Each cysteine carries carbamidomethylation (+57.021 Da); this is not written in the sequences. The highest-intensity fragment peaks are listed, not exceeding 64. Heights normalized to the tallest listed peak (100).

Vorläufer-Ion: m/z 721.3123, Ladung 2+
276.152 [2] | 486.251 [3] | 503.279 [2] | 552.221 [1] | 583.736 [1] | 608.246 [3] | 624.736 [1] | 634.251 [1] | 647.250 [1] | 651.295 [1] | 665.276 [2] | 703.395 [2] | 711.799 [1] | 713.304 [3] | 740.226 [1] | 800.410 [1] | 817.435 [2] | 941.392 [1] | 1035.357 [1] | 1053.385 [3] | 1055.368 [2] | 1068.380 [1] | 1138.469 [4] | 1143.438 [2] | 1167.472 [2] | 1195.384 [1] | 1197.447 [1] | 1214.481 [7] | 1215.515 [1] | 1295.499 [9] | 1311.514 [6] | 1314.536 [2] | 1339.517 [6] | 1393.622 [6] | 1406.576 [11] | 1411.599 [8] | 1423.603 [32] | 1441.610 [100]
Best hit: LNASDANSLNIEK and an iron(III) ion in place of three protons (+52.911 Da), position not fixed by the fragments (90%)
Marked peaks: 276.15 y2, 486.25 y4-17, 503.28 y4, 703.40 y6, 800.41 y7-17, 817.44 y7, 1035.36 b10-18, 1053.39 b10, 1143.44 y10, 1197.45 y11-17, 1214.48 y11, 1295.50 b12, 1441.61 parent

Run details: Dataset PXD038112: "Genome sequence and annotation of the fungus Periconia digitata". The analysed material came from Periconia digitata. Sample details: strain: Y3 (CNCM I-4278); material: mycelium. Protein cleavage by trypsin. Note that the instrument was timsTOF Pro.